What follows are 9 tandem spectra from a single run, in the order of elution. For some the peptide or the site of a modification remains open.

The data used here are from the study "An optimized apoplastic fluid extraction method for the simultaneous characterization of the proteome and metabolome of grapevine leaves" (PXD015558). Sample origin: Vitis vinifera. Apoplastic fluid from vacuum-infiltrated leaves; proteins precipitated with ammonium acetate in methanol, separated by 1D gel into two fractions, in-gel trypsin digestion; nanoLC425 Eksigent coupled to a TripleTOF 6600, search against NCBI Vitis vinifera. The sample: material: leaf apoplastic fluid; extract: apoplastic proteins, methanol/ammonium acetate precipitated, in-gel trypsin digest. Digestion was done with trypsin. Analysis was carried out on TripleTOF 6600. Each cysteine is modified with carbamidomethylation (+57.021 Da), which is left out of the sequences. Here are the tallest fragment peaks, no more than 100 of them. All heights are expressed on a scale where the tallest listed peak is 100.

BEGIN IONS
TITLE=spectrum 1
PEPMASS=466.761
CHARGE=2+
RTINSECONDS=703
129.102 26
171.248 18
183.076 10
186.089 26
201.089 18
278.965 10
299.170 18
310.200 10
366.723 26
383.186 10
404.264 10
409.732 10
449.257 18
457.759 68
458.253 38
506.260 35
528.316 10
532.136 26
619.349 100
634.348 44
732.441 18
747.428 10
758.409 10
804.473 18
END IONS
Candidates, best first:
  NAIKTETR - 0.95
Modifications: none
Residues the ladder does not order: E6-T7
Peak annotations: 186.089 is b_2, 299.170 is b_3, 409.732 is y_7 2+, 457.759 is precursor-H2O 2+, 458.253 is precursor-NH3 2+, 506.260 is y_4, 528.316 is b_5, 634.348 is y_5, 747.428 is y_6, 758.409 is b_7

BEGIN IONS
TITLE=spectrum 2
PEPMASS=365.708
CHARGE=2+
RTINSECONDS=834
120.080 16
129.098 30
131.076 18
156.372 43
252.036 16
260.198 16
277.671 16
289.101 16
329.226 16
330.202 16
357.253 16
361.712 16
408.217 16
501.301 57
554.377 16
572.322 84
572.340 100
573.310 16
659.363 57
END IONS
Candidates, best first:
  ASAGSPIK - 0.95
Modifications: none
Residues the ladder does not order: G4-S5, I7-K8
Peak annotations: 260.198 is y_2, 277.671 is y_6-H2O 2+, 330.202 is y_7 2+, 357.253 is y_3, 501.301 is y_5, 572.340 is y_6, 659.363 is y_7

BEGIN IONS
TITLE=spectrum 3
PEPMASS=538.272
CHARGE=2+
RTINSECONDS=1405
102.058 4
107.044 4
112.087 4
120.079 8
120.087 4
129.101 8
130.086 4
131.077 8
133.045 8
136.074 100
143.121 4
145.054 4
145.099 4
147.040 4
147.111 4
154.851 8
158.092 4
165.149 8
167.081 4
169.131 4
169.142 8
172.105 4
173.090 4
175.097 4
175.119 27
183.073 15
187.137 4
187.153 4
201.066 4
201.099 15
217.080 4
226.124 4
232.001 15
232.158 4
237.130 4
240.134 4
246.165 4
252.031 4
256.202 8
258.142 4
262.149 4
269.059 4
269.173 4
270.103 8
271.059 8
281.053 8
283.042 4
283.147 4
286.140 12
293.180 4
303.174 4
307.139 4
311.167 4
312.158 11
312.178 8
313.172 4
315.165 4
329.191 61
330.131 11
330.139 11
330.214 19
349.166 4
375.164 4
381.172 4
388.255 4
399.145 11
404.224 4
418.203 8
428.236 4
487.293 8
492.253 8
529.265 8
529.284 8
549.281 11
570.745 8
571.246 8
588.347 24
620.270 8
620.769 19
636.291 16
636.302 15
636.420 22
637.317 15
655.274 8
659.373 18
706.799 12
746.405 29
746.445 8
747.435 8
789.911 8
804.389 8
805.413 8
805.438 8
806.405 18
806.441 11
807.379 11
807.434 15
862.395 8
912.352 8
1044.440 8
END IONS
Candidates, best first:
  (+42.01)-SAESATAIQR - 0.95
Modifications: acetylation on the N-terminus
Residues the ladder does not order: S1-E3, A7-I8
Peak annotations: 102.058 is a_1, 112.087 is imm(R-NH3), 158.092 is y_1-NH3, 173.090 is a_2, 175.119 is y_1, 183.073 is b_2-H2O, 286.140 is y_2-NH3, 303.174 is y_2, 330.131 is b_3, 399.145 is b_4-H2O, 487.293 is y_4, 529.265 is precursor-H2O 2+, 571.246 is b_6-H2O, 588.347 is y_5, 659.373 is y_6, 746.405 is y_7

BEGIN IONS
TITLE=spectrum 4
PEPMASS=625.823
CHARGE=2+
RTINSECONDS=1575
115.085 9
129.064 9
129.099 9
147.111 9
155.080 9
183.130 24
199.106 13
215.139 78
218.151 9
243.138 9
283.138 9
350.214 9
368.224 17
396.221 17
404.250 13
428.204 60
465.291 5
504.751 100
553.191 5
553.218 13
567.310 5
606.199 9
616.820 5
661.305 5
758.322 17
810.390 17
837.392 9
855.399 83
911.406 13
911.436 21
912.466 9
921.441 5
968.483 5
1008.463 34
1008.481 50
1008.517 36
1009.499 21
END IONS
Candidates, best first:
  EIPTDQYSVAK - 0.90
Modifications: none
Residues the ladder does not order: E1-I2, D5-Q6, S8-V9
Peak annotations: 129.099 is y_1-H2O, 147.111 is y_1, 215.139 is a_2, 218.151 is y_2, 243.138 is b_2, 404.250 is y_4, 504.751 is y_9 2+, 567.310 is y_5, 616.820 is precursor-H2O 2+, 810.390 is y_7, 911.436 is y_8, 1008.517 is y_9

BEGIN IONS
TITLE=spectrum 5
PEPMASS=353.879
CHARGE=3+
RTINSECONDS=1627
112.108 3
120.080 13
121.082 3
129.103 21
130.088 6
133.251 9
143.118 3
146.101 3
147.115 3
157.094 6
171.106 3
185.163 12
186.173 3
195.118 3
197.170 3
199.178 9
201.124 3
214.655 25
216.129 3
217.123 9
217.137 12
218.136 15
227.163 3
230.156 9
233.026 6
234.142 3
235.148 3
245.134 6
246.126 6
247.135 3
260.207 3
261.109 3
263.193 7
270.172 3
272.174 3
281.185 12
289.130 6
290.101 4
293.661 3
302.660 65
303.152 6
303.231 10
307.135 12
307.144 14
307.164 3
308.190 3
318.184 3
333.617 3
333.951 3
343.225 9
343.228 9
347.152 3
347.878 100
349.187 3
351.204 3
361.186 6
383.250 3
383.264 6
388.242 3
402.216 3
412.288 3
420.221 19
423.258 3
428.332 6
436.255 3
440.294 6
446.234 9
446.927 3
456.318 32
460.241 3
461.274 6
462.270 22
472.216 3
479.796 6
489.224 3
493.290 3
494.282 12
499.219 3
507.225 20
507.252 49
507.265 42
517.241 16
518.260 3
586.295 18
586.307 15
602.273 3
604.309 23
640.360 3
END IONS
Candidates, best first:
  TKLLPSLCK - 0.95
Modifications: only the fixed ones
Residues the ladder does not order: none
Peak annotations: 129.103 is y_1-H2O, 130.088 is y_1-NH3, 147.115 is y_1, 201.124 is SL internal, 230.156 is b_2, 245.134 is y_4-H2O 2+, 289.130 is y_2-H2O, 293.661 is y_5-H2O 2+, 302.660 is y_5 2+, 307.144 is y_2, 343.228 is b_3, 347.878 is precursor-H2O 3+, 402.216 is y_3-H2O, 420.221 is y_3, 456.318 is b_4, 479.796 is y_8 2+, 507.265 is y_4, 586.307 is y_5-H2O, 604.309 is y_5

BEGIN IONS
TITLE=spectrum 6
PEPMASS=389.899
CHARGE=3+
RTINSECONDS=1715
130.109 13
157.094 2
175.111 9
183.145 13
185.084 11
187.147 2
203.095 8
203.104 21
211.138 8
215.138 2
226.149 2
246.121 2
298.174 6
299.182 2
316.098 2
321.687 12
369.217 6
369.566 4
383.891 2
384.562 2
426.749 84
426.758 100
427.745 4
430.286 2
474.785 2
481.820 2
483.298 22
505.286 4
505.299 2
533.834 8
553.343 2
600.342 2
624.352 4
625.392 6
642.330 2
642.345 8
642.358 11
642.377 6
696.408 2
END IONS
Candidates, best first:
  TTLPIPDRVR - 0.80
  something unlisted - 0.20
Peak annotations: 175.111 is a_2, 187.147 is TL-CO internal, 203.104 is b_2, 215.138 is TL internal, 298.174 is b_3-H2O, 299.182 is b_3-H2O M+1, 321.687 is y_5 2+, 369.217 is y_6-H2O 2+, 383.891 is precursor-H2O 3+, 426.758 is y_7 2+, 430.286 is y_3, 474.785 is y_8-NH3 2+, 483.298 is y_8 2+, 533.834 is y_9 2+, 624.352 is y_5-H2O, 642.377 is y_5

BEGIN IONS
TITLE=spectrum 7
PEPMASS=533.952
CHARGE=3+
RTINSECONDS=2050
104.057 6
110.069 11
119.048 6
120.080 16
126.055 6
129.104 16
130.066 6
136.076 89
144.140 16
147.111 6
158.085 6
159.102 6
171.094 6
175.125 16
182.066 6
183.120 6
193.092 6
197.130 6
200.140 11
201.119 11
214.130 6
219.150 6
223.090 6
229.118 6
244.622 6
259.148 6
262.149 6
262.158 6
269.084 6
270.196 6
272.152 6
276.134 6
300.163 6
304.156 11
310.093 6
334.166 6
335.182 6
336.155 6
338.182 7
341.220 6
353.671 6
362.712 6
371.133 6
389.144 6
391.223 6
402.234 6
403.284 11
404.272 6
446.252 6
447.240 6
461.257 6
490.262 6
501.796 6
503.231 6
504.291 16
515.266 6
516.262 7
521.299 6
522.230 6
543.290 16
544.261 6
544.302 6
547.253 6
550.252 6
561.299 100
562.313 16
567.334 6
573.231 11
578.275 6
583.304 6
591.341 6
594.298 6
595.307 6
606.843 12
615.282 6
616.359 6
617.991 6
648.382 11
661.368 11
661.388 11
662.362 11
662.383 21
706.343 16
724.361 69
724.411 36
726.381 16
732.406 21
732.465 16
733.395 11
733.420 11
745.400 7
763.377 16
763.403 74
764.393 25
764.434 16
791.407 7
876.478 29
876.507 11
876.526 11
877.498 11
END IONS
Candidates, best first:
  LKTAYADIYGTVER - 0.90
Modifications: none
Residues the ladder does not order: L1-A6, T11-V12
Peak annotations: 136.076 is imm(Y), 175.125 is y_1, 272.152 is y_5-H2O 2+, 304.156 is y_2, 336.155 is TAY internal, 353.671 is y_6-H2O 2+, 504.291 is y_4, 543.290 is y_5-H2O, 544.261 is y_5-NH3, 544.302 is y_5-H2O M+1, 561.299 is y_5, 648.382 is b_6, 706.343 is y_6-H2O, 724.361 is y_6, 745.400 is b_7-H2O, 763.403 is b_7, 876.478 is b_8

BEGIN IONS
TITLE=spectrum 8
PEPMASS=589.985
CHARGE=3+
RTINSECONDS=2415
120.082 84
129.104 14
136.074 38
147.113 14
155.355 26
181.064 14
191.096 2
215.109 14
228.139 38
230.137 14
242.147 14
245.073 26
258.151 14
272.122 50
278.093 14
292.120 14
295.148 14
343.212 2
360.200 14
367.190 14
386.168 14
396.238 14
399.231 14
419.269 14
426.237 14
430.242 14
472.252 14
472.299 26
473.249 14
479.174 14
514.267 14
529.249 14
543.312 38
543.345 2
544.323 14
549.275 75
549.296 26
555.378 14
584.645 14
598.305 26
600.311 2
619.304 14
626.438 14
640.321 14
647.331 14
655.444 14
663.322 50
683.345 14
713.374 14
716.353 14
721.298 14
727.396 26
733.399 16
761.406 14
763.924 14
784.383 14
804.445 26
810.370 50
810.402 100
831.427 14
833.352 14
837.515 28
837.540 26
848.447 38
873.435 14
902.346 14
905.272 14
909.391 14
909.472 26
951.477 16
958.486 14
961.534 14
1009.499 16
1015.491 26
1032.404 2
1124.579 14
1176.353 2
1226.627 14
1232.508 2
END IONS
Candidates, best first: unidentified

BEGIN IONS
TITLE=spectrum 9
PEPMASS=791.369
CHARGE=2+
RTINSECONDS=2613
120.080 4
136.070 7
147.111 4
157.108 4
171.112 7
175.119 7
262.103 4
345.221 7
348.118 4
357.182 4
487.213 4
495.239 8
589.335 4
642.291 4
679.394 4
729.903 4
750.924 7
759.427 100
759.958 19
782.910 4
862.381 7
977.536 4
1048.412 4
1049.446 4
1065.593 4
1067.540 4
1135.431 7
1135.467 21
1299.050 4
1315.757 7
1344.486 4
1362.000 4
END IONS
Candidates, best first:
  LGIYSDAGYFTCSK - 0.95
Modifications: only the fixed ones
Residues the ladder does not order: L1-G2, I3-Y4, D6-A7, G8-Y9, T11-S13
Peak annotations: 120.080 is imm(F), 147.111 is y_1, 171.112 is b_2, 495.239 is y_4, 642.291 is y_5, 862.381 is y_7, 1048.412 is y_9, 1135.467 is y_10